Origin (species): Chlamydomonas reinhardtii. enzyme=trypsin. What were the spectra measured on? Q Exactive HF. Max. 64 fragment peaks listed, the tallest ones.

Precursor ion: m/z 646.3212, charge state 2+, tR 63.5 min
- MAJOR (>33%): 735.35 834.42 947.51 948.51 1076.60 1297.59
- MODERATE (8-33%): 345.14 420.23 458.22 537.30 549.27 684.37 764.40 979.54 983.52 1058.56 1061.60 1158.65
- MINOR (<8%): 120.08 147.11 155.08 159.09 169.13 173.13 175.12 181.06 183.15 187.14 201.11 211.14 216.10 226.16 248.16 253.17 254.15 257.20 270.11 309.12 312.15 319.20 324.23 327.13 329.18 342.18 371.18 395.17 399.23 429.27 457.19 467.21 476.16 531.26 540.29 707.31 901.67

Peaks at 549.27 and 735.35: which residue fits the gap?
The spacing of 186.08 matches tryptophan (W), whose residue mass is 186.08.

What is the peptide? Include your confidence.
[+42.0106]-SSQLVWEC[+57.0215]IK
Match probability: 0.99

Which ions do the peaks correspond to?
147.11: y1, 420.23: y3, 549.27: y4, 735.35: y5, 834.42: y6, 947.51: y7, 345.14: b3, 458.22: b4, 531.26: y4-H2O, 327.13: b3-H2O, 329.18: internal SQL, 476.16: internal WEC[+57.0215], 159.09: Imm-W

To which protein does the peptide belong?
Ribosomal eL28/Mak16 domain-containing protein (CHLRE_11g467578v5, A0A2K3D7C4), residues 2 to 11.

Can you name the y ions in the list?
y1, y3, y4, y5, y6 and y7.